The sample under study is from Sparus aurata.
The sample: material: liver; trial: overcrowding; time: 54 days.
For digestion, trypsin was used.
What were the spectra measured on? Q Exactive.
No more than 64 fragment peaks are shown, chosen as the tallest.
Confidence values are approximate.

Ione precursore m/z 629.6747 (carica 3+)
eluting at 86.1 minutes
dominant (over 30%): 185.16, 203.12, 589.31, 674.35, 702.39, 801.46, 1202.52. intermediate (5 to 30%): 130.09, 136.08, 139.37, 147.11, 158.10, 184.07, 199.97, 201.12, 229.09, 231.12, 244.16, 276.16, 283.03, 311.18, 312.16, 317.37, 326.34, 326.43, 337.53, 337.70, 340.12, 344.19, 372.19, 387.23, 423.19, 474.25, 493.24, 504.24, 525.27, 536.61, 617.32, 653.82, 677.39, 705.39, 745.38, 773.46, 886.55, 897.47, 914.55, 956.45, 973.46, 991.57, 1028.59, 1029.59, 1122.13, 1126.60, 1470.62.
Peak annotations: 147.11 [y(1) +K]; 276.16 [y(2) +E]; 504.24 [y(4) +NN]; 617.32 [y(5) +I]; 674.35 [y(6) +G]; 745.38 [y(7) +A]; 973.46 [y(9) +NN]; 589.31 [b(5)]; 702.39 [b(6) +I]; 801.46 [b(7) +V]; 914.55 [b(8) +I]; 1028.59 [b(9) +N]; 130.09 [y(1)-17]; 372.19 [y(3)-18]; 956.45 [y(9)-17]; 773.46 [a(7)]; 886.55 [a(8)]; 229.09 [NN internal]
Potential peptides:
- FGRLDIVINNAGINNEK	0.99
Modifications: none
Elemental formula: C82H135N25O26
Error: +0.7 ppm
Bonds covered: 11 of 16
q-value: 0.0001
Precursor neutral mass: 1886.002 Da